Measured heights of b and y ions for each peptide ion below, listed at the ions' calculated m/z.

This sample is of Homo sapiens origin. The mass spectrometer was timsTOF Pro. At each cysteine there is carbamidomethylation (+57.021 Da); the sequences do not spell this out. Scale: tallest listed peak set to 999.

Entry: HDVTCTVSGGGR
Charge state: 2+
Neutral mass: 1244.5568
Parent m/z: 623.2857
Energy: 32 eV
m/z | Int. | assignment
:-: | :-: | :-:
253.093 | 449 | b2
352.162 | 434 | b3
433.215 | 782 | y5
453.209 | 376 | b4
613.240 | 463 | b5
633.331 | 290 | y7
793.362 | 145 | y8
894.410 | 999 | y9
993.478 | 319 | y10
1108.505 | 739 | y11

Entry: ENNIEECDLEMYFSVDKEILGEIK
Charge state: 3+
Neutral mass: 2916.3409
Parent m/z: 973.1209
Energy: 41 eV
m/z | Int. | assignment
:-: | :-: | :-:
244.093 | 674 | b2
260.197 | 587 | y2
358.136 | 674 | b3
446.261 | 824 | y4
465.287 | 937 | y8++
471.220 | 999 | b4
559.345 | 787 | y5
572.335 | 524 | y10++
600.262 | 674 | b5
615.851 | 849 | y11++
672.429 | 549 | y6
689.385 | 637 | y12++
729.305 | 275 | b6
770.917 | 312 | y13++
801.472 | 524 | y7
836.437 | 749 | y14++
929.567 | 312 | y8
1015.014 | 362 | y17++
1095.029 | 575 | y18++
1117.447 | 137 | b9
1159.550 | 637 | y19++
1224.071 | 162 | y20++
1280.614 | 849 | y21++
1337.635 | 899 | y22++
1377.530 | 437 | b11
1540.826 | 262 | y13

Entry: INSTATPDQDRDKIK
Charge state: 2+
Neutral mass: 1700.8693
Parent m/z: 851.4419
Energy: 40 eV
m/z | Int. | assignment
:-: | :-: | :-:
228.134 | 724 | b2
260.197 | 417 | y2
315.166 | 110 | b3
388.292 | 461 | y3
416.214 | 549 | b4
487.251 | 121 | b5
503.319 | 329 | y4
588.299 | 274 | b6
659.420 | 889 | y5
685.352 | 988 | b7
774.447 | 615 | y6
800.378 | 450 | b8
902.505 | 999 | y7
1017.532 | 307 | y8
1114.585 | 110 | y9
1199.565 | 121 | b11
1215.633 | 110 | y10
1314.592 | 351 | b12
1387.718 | 439 | y12
1555.771 | 384 | b14

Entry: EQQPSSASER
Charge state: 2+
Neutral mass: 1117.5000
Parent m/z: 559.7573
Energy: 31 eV
m/z | Int. | assignment
:-: | :-: | :-:
258.108 | 568 | b2
391.194 | 268 | y3
549.263 | 222 | y5
636.295 | 555 | y6
733.348 | 999 | y7
861.406 | 372 | y8
989.465 | 65 | y9

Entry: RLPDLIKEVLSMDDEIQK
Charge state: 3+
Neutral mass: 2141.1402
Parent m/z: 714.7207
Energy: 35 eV
m/z | Int. | assignment
:-: | :-: | :-:
270.192 | 56 | b2
275.171 | 415 | y2
388.255 | 213 | y3
439.700 | 376 | y7++
482.272 | 657 | b4
483.293 | 999 | b8++
517.298 | 471 | y4
532.827 | 427 | b9++
539.758 | 191 | y9++
589.292 | 309 | y10++
589.369 | 589 | b10++
595.356 | 359 | b5
632.325 | 286 | y5
632.885 | 528 | b11++
708.440 | 948 | b6
717.861 | 331 | y12++
747.352 | 303 | y6
755.919 | 56 | b13++
813.432 | 241 | b14++
830.945 | 359 | y14++
836.535 | 320 | b7
877.953 | 342 | b15++
878.392 | 281 | y7
934.495 | 185 | b16++
965.424 | 275 | y8
965.578 | 129 | b8
998.525 | 326 | b17++
1064.646 | 140 | b9
1078.509 | 185 | y9
1177.577 | 56 | y10
1306.620 | 168 | y11
1434.714 | 331 | y12

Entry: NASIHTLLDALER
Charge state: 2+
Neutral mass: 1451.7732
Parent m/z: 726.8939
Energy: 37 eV
m/z | Int. | assignment
:-: | :-: | :-:
273.119 | 72 | b3
386.203 | 326 | b4
488.283 | 999 | y4
523.262 | 181 | b5
603.310 | 391 | y5
624.310 | 224 | b6
716.394 | 210 | y6
737.394 | 253 | b7
829.478 | 275 | y7
930.525 | 420 | y8
965.505 | 282 | b9
1067.584 | 369 | y9
1267.700 | 152 | y11

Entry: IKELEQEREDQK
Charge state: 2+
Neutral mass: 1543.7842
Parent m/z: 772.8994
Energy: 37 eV
m/z | Int. | assignment
:-: | :-: | :-:
242.186 | 238 | b2
275.171 | 476 | y2
371.229 | 692 | b3
390.198 | 384 | y3
484.313 | 200 | b4
613.356 | 330 | b5
675.342 | 384 | y5
741.414 | 484 | b6
804.385 | 169 | y6
870.457 | 92 | b7
932.443 | 77 | y7
1026.558 | 384 | b8
1061.486 | 999 | y8
1155.600 | 100 | b9
1174.570 | 392 | y9
1270.627 | 330 | b10
1303.612 | 161 | y10

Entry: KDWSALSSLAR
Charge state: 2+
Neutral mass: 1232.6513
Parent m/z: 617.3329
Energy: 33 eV
m/z | Int. | assignment
:-: | :-: | :-:
244.129 | 735 | b2
246.156 | 442 | y2
359.240 | 241 | y3
430.208 | 545 | b3
446.272 | 270 | y4
517.241 | 356 | b4
533.304 | 999 | y5
588.278 | 299 | b5
646.388 | 402 | y6
701.362 | 63 | b6
717.425 | 660 | y7
788.394 | 166 | b7
804.457 | 953 | y8
875.426 | 281 | b8
990.537 | 431 | y9
1059.547 | 69 | b10
1105.564 | 655 | y10

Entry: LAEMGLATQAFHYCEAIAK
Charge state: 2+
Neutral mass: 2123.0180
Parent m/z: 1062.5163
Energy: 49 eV
m/z | Int. | assignment
:-: | :-: | :-:
218.150 | 561 | y2
314.171 | 640 | b3
331.234 | 337 | y3
402.271 | 494 | y4
445.212 | 999 | b4
502.233 | 685 | b5
531.314 | 314 | y5
615.317 | 909 | b6
686.354 | 584 | b7
691.344 | 618 | y6
787.402 | 123 | b8
854.408 | 539 | y7
915.460 | 247 | b9
986.498 | 281 | b10
991.467 | 393 | y8
1133.566 | 404 | b11
1138.535 | 168 | y9
1209.572 | 135 | y10
1270.625 | 303 | b12
1337.631 | 112 | y11
1438.678 | 494 | y12
1509.715 | 326 | y13

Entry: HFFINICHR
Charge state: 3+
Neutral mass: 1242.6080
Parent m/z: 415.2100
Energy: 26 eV
m/z | Int. | assignment
:-: | :-: | :-:
285.135 | 761 | b2
312.178 | 776 | y2
330.169 | 559 | b5++
350.171 | 622 | y5++
432.203 | 999 | b3
472.209 | 747 | y3
545.287 | 238 | b4
585.293 | 650 | y4
659.330 | 412 | b5
699.336 | 251 | y5
772.414 | 391 | b6
812.420 | 168 | y6
959.488 | 300 | y7

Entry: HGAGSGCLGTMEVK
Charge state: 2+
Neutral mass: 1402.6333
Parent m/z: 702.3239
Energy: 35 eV
m/z | Int. | assignment
:-: | :-: | :-:
195.088 | 648 | b2
246.181 | 441 | y2
323.146 | 423 | b4
375.224 | 999 | y3
410.178 | 189 | b5
506.264 | 90 | y4
607.312 | 369 | y5
627.230 | 207 | b7
664.333 | 99 | y6
740.314 | 252 | b8
777.417 | 108 | y7
797.336 | 252 | b9
898.384 | 405 | b10
994.470 | 234 | y9
1029.424 | 243 | b11
1138.523 | 216 | y11
1158.467 | 189 | b12
1209.560 | 594 | y12
1266.582 | 594 | y13